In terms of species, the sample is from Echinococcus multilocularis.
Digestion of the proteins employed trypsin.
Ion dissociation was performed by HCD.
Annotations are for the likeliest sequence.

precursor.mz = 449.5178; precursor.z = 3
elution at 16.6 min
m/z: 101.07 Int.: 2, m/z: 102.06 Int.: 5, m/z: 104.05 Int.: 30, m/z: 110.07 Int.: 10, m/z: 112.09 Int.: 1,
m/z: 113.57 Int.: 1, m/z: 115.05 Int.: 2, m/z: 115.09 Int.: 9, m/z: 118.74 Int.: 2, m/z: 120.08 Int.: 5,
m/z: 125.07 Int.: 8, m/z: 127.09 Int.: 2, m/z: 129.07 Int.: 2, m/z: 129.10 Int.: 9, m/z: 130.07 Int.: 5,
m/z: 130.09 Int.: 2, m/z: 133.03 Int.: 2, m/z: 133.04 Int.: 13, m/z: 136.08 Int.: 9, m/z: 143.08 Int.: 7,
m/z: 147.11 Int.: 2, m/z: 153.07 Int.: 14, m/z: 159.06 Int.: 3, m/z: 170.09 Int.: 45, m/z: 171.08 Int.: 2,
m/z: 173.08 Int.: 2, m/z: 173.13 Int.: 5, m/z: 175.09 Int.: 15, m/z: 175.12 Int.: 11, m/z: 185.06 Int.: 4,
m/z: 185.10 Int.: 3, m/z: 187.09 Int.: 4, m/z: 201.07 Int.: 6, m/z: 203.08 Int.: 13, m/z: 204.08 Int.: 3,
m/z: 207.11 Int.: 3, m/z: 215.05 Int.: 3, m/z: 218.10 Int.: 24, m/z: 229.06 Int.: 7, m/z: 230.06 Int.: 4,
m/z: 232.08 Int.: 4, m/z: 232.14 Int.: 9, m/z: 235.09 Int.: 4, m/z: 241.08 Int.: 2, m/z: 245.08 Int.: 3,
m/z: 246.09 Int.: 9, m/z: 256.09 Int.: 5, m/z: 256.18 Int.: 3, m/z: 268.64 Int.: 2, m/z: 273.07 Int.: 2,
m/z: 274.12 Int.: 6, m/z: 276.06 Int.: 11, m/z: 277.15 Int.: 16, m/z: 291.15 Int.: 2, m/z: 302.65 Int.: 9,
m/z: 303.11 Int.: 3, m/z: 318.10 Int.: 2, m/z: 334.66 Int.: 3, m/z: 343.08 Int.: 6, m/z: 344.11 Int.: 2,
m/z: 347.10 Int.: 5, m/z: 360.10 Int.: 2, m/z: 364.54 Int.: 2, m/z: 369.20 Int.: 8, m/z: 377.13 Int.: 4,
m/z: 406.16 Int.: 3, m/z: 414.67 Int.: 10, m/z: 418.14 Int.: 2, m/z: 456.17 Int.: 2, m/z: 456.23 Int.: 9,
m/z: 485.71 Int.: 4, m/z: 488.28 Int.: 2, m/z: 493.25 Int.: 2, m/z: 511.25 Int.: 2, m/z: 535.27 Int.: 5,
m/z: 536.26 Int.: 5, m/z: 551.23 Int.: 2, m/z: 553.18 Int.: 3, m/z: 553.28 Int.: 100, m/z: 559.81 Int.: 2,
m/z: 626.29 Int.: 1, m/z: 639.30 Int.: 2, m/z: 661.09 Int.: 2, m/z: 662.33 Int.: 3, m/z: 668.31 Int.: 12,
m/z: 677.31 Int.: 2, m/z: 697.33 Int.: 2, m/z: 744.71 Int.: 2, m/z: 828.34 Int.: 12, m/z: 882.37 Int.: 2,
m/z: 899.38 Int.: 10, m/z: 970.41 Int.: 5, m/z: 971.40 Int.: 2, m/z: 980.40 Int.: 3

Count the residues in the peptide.
12 amino acid residues.

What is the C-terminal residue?
It is arginine (R).

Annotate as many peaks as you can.
175.12: y1 +R | 232.14: y2 +G | 369.20: y3 +H | 185.10: y3++ | 456.23: y4 +S | 553.28: y5 +P | 277.15: y5++ | 668.31: y6 +D | 334.66: y6++ | 828.34: y7 +C[+57.0215] | 414.67: y7++ | 899.38: y8 +A | 970.41: y9 +A | 485.71: y9++ | 551.23: y10++ +M | 246.09: b2 +NM | 377.13: b3 +M | 535.27: y5-H2O | 536.26: y5-NH3 | 406.16: y7-NH3++ | 229.06: b2-NH3 | 360.10: b3-NH3 | 218.10: a2 | 115.09: internal AA-CO | 143.08: internal AA | 175.09: internal MA-CO | 203.08: internal MA | 204.08: internal AC[+57.0215]-CO | 232.08: internal AC[+57.0215] | 274.12: internal MAA | 276.06: internal C[+57.0215]D | 303.11: internal AAC[+57.0215] | 347.10: internal AC[+57.0215]D | 104.05: immonium M | 110.07: immonium H | 112.09: immonium R-NH3 | 133.04: immonium C(cam)

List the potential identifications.
1) NMMAAC[+57.0215]DPSHGR - 0.99

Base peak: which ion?
m/z 553.28: y5, the last 5 residues (PSHGR), charge 1+.

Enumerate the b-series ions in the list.
b2 and b3.